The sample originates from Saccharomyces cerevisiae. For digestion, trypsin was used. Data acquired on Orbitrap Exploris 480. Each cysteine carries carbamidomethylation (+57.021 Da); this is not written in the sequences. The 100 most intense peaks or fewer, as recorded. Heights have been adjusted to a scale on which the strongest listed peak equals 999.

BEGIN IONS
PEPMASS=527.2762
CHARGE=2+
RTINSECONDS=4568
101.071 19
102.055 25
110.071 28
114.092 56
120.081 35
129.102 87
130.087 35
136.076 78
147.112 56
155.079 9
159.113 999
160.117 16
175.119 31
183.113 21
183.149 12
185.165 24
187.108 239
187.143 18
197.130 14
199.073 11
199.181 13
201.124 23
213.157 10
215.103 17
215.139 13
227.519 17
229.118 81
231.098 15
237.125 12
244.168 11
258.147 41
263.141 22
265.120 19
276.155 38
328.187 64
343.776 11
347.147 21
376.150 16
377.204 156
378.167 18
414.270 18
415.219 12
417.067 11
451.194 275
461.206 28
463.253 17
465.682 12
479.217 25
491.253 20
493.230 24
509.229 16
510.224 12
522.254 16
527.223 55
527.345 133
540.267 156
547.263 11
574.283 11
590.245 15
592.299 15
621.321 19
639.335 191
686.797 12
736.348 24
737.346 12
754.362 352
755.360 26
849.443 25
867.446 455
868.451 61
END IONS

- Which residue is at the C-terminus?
  Lysine, i.e. K.

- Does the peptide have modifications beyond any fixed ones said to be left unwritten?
  Negative.

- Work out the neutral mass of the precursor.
  1052.538 Da, obtained as 2 × (m/z − 1.00728).

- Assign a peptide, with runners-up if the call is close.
  SVIDVYTEK
Estimated confidence: very high

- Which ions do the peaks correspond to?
  147.112 = y1, 276.155 = y2, 377.204 = y3, 540.267 = y4, 639.335 = y5, 754.362 = y6, 867.446 = y7, 187.108 = b2, 415.219 = b4, 129.102 = y1-H2O, 130.087 = y1-NH3, 258.147 = y2-H2O, 522.254 = y4-H2O, 621.321 = y5-H2O, 736.348 = y6-H2O, 849.443 = y7-H2O, 159.113 = a2, 201.124 = internal ID-CO, 215.103 = internal DV, 229.118 = internal ID, 231.098 = internal TE, 237.125 = internal YT-CO, 263.141 = internal VY, 265.120 = internal YT, 328.187 = internal VID, 378.167 = internal DVY, 479.217 = internal DVYT, 491.253 = internal IDVY, 493.230 = internal VYTE, 102.055 = E immonium, 136.076 = Y immonium, 160.117 = a2 M+1, 737.346 = y6-H2O M+1, 755.360 = y6 M+1, 868.451 = y7 M+1

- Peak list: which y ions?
  y1, y2, y3, y4, y5, y6 and y7.

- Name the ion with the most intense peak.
  Peak at m/z 159.113, assigned a2: the first 2 residues (SV), charge 1+, minus CO.

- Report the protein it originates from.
  2-oxoglutarate dehydrogenase, mitochondrial (KGD1, P20967), residues 530 to 538.

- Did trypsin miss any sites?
  Zero missed sites.